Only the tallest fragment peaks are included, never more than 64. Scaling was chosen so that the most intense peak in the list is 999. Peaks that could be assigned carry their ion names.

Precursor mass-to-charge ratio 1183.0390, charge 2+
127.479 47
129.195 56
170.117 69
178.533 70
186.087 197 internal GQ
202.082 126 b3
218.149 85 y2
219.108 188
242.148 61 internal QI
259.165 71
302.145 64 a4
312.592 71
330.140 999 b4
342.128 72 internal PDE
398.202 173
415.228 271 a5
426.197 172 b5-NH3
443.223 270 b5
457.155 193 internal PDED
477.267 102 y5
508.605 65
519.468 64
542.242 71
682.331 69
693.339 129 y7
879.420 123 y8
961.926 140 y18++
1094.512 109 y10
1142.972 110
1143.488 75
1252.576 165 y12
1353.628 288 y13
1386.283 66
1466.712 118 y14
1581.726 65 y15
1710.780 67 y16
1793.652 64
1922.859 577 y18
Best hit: SGGQIPDEDITASSQWSESTAAK (prob. 0.99)
Theoretical neutral mass: 2364.0717 Da; Error: -3.5 ppm; Share of listed intensity explained: 77%; Cleavages seen: 13 of 22

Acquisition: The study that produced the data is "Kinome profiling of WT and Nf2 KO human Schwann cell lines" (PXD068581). Organism(s): Homo sapiens. Conditions of this sample: strain: hTERT ipn02.3 2lambda Schwann cell line; material: cultured Schwann cells; genotype: NF2 knockout; clone: NF2 knockout clone 3; medium: DMEM with 10% fetal bovine serum; extract: multiplexed kinase inhibitor bead (MIB) enrichment. The digestion used trypsin. Fragmentation: HCD; instrument: Q Exactive HF.